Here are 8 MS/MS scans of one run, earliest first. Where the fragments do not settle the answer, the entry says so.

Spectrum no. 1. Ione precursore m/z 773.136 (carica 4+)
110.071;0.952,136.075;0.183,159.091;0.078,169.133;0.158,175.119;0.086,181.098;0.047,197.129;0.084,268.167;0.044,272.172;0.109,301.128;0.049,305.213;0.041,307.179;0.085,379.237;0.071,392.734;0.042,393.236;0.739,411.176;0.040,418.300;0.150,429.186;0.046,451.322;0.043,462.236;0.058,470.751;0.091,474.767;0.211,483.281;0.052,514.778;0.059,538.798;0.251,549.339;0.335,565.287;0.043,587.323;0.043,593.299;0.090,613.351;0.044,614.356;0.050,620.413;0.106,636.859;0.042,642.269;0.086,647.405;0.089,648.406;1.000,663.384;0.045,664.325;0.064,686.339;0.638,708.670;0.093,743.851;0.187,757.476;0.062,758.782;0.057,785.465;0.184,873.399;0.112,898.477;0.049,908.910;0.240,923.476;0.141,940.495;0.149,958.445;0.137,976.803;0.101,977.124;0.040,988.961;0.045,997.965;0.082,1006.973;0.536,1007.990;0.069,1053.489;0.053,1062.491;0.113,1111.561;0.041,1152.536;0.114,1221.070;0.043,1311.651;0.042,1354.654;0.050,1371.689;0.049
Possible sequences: {"[TMTpro]-LMVHYQPVAGSDDWGSTPTEQGRPR selected as M+1": "99%"}
PTMs: a TMTpro tag on the N-terminus | Share of listed intensity explained: 86% | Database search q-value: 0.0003 | Source protein: Triacylglycerol hydrolase DDHD2 (DDHD2, O94830) | Stretches of unproven order: G10-D12, G15-T17, P18-E20, Q21-R23
Peak identities:
b3 648.406
imm H 110.071
b4^2 393.236
y12^2 686.339
y19^2 1006.973
b2 549.339
b6^2 538.798
y17^2 908.910
b5^2 474.767
y13^2 743.851
b4 785.465
imm Y 136.075
PV-CO internal 169.133
b1 418.300
y8 940.495
y8-NH3 923.476
y18^2 958.445
y21^2 1152.536
y20-NH3^2 1062.491
y16^2 873.399
y2 272.172
a3 620.413
y8^2 470.751
y11^2 593.299
y1 175.119
y5^2 307.179
PV internal 197.129
y19-H2O^2 997.965
imm W 159.091
y8-NH3^2 462.236
y12-NH3 1354.654
y5 13C 614.356
y12 1371.689
HY internal 301.128
HYQ internal 429.186
y5 613.351
PVA internal 268.167
y22^2 1221.070
b7^2 587.323
b8^2 636.859
y10-NH3 1111.561
intact tag 305.213

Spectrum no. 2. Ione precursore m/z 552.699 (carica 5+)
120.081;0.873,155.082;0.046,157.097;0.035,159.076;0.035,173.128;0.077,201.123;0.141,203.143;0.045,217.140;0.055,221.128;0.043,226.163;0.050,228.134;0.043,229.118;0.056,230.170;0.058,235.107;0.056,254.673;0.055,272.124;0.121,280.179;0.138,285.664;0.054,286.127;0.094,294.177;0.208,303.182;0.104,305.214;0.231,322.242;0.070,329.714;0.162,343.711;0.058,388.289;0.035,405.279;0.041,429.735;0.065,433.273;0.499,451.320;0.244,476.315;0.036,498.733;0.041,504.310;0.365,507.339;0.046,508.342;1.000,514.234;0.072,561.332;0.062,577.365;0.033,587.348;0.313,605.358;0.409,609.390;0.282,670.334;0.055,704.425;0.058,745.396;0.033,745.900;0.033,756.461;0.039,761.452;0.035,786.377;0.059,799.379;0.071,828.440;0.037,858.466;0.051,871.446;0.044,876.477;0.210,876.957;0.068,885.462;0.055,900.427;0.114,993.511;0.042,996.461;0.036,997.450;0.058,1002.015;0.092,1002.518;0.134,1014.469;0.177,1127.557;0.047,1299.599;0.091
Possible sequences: {"[TMTpro]-QATVGDINTERPGMLDFTGK[TMTpro] selected as M+1": "99%"}
PTMs: a TMTpro tag on the N-terminus and a TMTpro tag on K20 | Share of listed intensity explained: 73% | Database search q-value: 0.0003 | Source protein: Acyl-CoA-binding protein (DBI, P07108) | Stretches of unproven order: T9-R11, P12-D16
Peak identities:
y2 508.342
imm F 120.081
b1 433.273
b3 605.358
b2 504.310
b3-H2O 587.348
y3 609.390
y1 451.320
intact tag 305.214
b6 876.477
TV internal 201.123
b16^2 13C 1002.518
VGD internal 272.124
b16^2 1002.015
TV-CO internal 173.128
PGMLD internal 514.234
y13-NH3^2 876.957
b4 704.425
DI internal 229.118
y13^2 885.462
y2^2 254.673
b6-H2O 858.466
y1^2 226.163
PG internal 155.082
IN internal 228.134
a1 405.279
y4 756.461
y12^2 828.440
a2 476.315
b5 761.452
TG internal 159.076
VG internal 157.097
b11^2 745.396
b11^2 13C 745.900
a3 577.365

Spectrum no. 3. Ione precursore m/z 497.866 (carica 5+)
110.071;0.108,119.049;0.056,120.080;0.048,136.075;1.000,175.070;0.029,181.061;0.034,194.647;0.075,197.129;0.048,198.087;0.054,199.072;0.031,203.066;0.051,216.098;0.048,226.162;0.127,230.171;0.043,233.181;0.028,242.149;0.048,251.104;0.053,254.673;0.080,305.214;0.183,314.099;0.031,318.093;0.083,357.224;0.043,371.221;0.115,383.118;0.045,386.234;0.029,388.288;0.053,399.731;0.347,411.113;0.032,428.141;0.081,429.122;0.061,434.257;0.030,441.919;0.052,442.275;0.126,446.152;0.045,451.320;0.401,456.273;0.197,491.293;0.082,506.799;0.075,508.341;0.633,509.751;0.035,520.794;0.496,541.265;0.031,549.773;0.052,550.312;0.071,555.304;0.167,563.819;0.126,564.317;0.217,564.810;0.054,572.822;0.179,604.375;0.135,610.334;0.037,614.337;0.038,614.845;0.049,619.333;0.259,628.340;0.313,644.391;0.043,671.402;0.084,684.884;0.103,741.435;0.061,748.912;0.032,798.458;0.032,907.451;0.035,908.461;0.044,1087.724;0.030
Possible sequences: {"[TMTpro]-WLHGLESQIQSDDYGK[TMTpro] selected as M+1": "99%"}
PTMs: a TMTpro tag on the N-terminus and a TMTpro tag on K16 | Share of listed intensity explained: 76% | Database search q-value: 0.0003 | Source protein: Spectrin beta chain, non-erythrocytic 1 (SPTBN1, Q01082) | Stretches of unproven order: S11-D13
Peak identities:
imm Y 136.075
y2 508.341
b6^2 520.794
y1 451.320
b4^2 399.731
b8^2 628.340
b8-H2O^2 619.333
b7^2 564.317
b5^2 456.273
intact tag 305.214
b7-H2O^2 555.304
b2 604.375
y1^2 226.162
b3^2 371.221
imm H 110.071
b9^2 684.884
y3 671.402
SDD internal 318.093
b1 491.293
y2^2 254.673
b3 741.435
SQ-H2O internal 198.087
y7-H2O^2 549.773
SD internal 203.066
SQ internal 216.098
QI internal 242.149
QSDD internal 446.152
b13^2 907.451
b4 798.458
b10^2 748.912
SD-CO internal 175.070

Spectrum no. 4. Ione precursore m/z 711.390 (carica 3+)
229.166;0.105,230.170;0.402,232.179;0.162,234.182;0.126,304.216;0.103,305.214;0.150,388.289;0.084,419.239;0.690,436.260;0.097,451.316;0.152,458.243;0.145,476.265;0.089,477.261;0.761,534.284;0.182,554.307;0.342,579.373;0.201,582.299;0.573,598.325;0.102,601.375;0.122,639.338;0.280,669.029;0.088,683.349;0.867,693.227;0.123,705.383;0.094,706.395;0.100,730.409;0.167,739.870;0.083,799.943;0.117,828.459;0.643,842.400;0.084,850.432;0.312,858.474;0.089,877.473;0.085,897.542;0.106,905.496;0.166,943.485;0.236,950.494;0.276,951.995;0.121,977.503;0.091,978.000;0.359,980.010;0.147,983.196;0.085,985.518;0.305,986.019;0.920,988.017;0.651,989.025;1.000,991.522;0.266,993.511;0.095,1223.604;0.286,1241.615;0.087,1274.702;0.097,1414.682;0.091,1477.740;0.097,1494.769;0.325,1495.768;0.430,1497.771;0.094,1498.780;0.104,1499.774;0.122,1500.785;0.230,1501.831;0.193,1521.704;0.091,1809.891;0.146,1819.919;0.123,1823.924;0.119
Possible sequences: {"[TMTpro]-GDGPVQGIINFEQK[TMTpro], carrying a sodium ion in place of a proton (+21.982 Da) at an undetermined site": "90%"}
Source protein: Superoxide dismutase [Cu-Zn] (SOD1, P00441)
Peak identities:
b2 477.261
y12^2 828.459
y5 991.522
y2 579.373
y10 1501.831
b3 534.284
b5 730.409
y1 451.316
intact tag 305.214
y11^2 799.943
y8 1274.702
precursor-H2O^3 705.383
b6 858.474
y4 877.473

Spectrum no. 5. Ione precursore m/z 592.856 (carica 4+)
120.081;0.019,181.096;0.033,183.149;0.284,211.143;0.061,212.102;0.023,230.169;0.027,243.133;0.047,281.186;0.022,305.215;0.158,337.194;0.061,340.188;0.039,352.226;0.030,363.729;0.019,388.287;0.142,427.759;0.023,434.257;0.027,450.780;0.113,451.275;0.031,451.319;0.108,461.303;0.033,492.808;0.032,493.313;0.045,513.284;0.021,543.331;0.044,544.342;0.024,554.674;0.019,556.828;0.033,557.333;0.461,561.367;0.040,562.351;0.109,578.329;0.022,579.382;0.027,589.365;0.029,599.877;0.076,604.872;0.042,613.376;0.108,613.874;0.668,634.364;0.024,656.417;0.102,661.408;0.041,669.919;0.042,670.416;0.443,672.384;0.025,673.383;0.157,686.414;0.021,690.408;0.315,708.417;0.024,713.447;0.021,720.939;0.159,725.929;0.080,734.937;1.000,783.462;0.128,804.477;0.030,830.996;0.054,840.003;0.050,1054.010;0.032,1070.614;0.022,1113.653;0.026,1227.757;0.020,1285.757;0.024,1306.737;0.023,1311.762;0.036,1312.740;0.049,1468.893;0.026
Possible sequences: {"[TMTpro]-EIRPALELLEPIE[Dehydrated]QK[TMTpro]": "85%"}
PTMs: a TMTpro tag on the N-terminus, dehydration on E13 and a TMTpro tag on K15 | Share of listed intensity explained: 76% | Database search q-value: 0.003 | Source protein: Rab GDP dissociation inhibitor beta (GDI2, P50395) | Stretches of unproven order: I2-R3, P4-L6
Peak identities:
b10^2 734.937
b8^2 613.874
b7^2 557.333
b9^2 670.416
y3 690.408
PI-CO internal 183.149
intact tag 305.215
y3-NH3 673.383
b11^2 783.462
y5^2 450.780
y2-NH3 562.351
y1 451.319
b10-H2O^2 725.929
PI internal 211.143
y3-NH3^2 337.194
b12-H2O^2 830.996
b12^2 840.003
LE internal 243.133
b8-H2O^2 604.872
b9-H2O^2 661.408
y2-H2O 561.367
LEP internal 340.188
b6^2 492.808
b3^2 352.226
b1 434.257
y2 579.382
b7 1113.653
b5-NH3^2 427.759
b3-NH3 686.414

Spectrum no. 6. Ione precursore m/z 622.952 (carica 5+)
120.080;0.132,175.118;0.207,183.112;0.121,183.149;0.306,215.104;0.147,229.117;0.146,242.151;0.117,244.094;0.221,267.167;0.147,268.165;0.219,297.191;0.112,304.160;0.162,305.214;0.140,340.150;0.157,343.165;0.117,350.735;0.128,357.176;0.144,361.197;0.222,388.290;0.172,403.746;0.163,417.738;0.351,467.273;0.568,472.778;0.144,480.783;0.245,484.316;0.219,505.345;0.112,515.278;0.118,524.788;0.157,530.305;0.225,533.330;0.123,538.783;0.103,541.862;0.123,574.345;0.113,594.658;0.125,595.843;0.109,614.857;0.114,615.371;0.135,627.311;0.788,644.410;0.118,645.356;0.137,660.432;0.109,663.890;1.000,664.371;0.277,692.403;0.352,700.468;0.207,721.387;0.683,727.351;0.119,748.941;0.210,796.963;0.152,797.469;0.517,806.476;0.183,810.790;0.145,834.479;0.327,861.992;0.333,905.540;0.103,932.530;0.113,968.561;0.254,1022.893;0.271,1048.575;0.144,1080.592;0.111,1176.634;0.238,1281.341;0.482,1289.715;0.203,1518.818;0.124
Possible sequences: {"[TMTpro]-K[Succinyl]MGLVDQLVEPLGPGLK[TMTpro]PPEER": "90%"}
PTMs: a TMTpro tag on the N-terminus, succinylation on K1 and a TMTpro tag on K17 | Share of listed intensity explained: 66% | Source protein: Trifunctional enzyme subunit alpha, mitochondrial (HADHA, P40939) | Stretches of unproven order: G15-L16, P18-E20
Peak identities:
y9^2 663.890
y5 627.311
b3 721.387
b5^2 467.273
y12^2 797.469
y10^2 692.403
b4^2 417.738
y13^2 861.992
b4 834.479
b2 664.371
b7 1176.634
y6^2 530.305
b3^2 361.197
DQ internal 244.094
PLG internal 268.165
y11^2 748.941
y1 175.118
PGLK[TMTpro] internal 700.468
b8 1289.715
a4 806.476
y2 304.160
b6^2 524.788
b1^2 267.167
VD internal 215.104
VE internal 229.117
DQL internal 357.176
b6 1048.575
intact tag 305.214
b8^2 645.356
y8^2 615.371
b1 533.330
QL internal 242.151
b14-H2O^2 932.530
y17-H2O^2 1080.592

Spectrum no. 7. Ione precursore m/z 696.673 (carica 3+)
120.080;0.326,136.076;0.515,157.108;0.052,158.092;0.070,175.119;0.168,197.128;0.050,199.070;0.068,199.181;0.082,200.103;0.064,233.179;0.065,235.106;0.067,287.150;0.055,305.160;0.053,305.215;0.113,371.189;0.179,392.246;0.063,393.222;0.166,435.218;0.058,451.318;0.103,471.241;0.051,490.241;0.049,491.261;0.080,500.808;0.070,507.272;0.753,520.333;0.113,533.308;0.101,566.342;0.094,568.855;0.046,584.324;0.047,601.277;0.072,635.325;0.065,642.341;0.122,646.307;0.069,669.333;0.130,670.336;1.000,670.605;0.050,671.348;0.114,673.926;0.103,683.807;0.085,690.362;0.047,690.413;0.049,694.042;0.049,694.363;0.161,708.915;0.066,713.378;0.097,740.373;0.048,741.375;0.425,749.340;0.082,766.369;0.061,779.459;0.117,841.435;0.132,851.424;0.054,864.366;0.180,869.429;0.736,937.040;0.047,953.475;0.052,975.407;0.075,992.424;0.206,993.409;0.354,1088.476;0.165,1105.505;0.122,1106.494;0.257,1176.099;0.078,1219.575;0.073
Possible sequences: no reliable match

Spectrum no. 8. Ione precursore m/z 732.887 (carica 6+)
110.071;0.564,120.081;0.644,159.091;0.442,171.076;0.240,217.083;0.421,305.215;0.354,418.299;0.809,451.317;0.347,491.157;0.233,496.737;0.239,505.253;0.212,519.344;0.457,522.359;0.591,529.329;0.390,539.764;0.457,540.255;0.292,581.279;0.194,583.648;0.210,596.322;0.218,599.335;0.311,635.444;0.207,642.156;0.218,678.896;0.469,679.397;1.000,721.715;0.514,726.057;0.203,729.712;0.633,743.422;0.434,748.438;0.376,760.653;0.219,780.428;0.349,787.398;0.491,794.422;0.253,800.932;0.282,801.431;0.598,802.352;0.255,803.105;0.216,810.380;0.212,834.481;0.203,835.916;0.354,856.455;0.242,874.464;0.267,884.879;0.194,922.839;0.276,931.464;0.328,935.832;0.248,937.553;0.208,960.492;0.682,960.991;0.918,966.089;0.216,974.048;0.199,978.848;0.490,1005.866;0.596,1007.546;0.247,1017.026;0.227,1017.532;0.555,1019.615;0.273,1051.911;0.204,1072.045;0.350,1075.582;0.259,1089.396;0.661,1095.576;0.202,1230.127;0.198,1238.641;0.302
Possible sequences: {"[TMTpro]-LTC[Carbamidomethyl]NDTSAALLISHIVQSEIGDFDEALDREHLAK[TMTpro] selected as M+2": "90%"}
PTMs: a TMTpro tag on the N-terminus, carbamidomethylation on C3 and a TMTpro tag on K34 | Share of listed intensity explained: 49% | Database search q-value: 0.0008 | Source protein: FERM, ARHGEF and pleckstrin domain-containing protein 1 (FARP1, Q9Y4F1) | Stretches of unproven order: C3-I15, Q17-E19, G21-D22, A26-D28, R29-H31
Peak identities:
y9^2 13C 679.397
y14^2 13C 960.991
b1 418.299
y14^2 960.492
imm F 120.081
precursor-NH3^6 729.712
y11^2 13C 801.431
y2 522.359
imm H 110.071
y15^2 13C 1017.532
y9^2 678.896
b2 519.344
y10^2 743.422
y6^2 529.329
intact tag 305.215
y1 451.317
y19^2 1238.641
y11^2 800.932
y12^2 874.464
b16^2 1007.546
TC[Carbamidomethyl]ND internal 491.157
y15^2 1017.026
y3 635.444
y19-NH3^2 1230.127

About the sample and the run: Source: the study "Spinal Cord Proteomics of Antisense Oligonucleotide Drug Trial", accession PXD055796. Species sampled: Homo sapiens. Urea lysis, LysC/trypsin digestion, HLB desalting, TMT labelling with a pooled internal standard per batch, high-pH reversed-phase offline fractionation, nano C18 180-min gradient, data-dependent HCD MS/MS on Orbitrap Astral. Sample conditions: run type: fraction series; material: spinal cord tissue; extract: high-pH reversed-phase peptide fraction; fraction: 87. Proteolytic enzyme: trypsin. Instrument used: Orbitrap Astral. Fragmentation used: HCD.